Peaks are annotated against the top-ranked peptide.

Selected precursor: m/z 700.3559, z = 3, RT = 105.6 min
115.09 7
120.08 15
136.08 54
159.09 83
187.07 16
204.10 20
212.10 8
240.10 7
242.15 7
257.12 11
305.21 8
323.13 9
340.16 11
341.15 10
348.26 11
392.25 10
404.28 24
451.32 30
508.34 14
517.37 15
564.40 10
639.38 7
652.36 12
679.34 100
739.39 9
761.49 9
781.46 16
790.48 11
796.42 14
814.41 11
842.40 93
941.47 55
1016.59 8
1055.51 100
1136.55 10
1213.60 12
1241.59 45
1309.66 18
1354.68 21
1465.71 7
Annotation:
y2: 204.10
b1: 404.28
b3: 679.34
b4: 842.40
b5: 941.47
b6: 1055.51
b7: 1241.59
b8: 1354.68
y2-NH3: 187.07
y3-H2O: 257.12
b9-NH3: 1465.71
a4: 814.41
a7: 1213.60
IQ internal: 242.15
imm Y: 136.08
imm W: 159.09
intact tag: 305.21
Call: (tmtpro)-VC(cam)N(deam)YVNWIQQTIAAN (99%)
Modifications: a TMTpro tag on the N-terminus, carbamidomethylation on C2 and deamidation on N3
Precursor error: -0.9 ppm
Explained intensity: 71%
Bond coverage: 8 of 14
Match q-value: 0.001
Protein: Trypsin (P00761)
Protein's organism: Sus scrofa
Order not shown by the fragments: C2-N3, Q9-A13, A14-N15

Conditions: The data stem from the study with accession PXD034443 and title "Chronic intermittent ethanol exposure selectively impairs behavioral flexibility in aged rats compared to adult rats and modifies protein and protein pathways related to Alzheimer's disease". Sample from Rattus norvegicus. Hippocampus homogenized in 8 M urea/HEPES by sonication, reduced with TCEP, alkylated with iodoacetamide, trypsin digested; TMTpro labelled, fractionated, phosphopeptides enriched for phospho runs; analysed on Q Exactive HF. Sample conditions: material: hippocampus; time: young adult (8 weeks old at start); tmt mix: ethanol gavage and water gavage rats; fraction: 15. The digest was prepared with trypsin. MS instrument: Q Exactive HF.